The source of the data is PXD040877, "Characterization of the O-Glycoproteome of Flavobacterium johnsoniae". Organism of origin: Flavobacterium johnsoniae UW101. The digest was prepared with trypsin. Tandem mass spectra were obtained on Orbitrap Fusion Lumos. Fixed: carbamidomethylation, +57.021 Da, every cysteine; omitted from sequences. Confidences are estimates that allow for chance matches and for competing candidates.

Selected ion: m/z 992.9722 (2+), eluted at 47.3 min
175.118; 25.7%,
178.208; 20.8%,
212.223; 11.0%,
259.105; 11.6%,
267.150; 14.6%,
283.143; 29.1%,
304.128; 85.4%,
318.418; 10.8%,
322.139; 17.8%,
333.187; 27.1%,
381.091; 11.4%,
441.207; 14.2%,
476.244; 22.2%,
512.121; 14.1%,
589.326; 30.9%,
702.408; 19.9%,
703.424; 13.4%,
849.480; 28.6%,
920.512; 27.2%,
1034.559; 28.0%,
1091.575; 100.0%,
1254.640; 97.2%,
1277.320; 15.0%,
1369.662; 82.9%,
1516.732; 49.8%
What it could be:
1) GTYFFDYGNAFLLE(+14.02)ASR (0.90)
Modifications: methylation on E14; Formula: C94H129N21O27; Theoretical neutral mass: 1983.9367 Da; Error: -3.4 ppm; Intensity explained: 79%; Protein match: Urocanate hydratase (hutU, A5FIN3); Neutral mass: 1983.930 Da
Peak identities:
175.118; 25.7% = y1,
178.208; 20.8% = none,
212.223; 11.0% = none,
259.105; 11.6% = none,
267.150; 14.6% = none,
283.143; 29.1% = none,
304.128; 85.4% = b3-H2O,
318.418; 10.8% = none,
322.139; 17.8% = b3,
333.187; 27.1% = y3,
381.091; 11.4% = none,
441.207; 14.2% = none,
476.244; 22.2% = y4,
512.121; 14.1% = none,
589.326; 30.9% = y5,
702.408; 19.9% = y6,
703.424; 13.4% = none,
849.480; 28.6% = y7,
920.512; 27.2% = y8,
1034.559; 28.0% = y9,
1091.575; 100.0% = y10,
1254.640; 97.2% = y11,
1277.320; 15.0% = none,
1369.662; 82.9% = y12,
1516.732; 49.8% = y13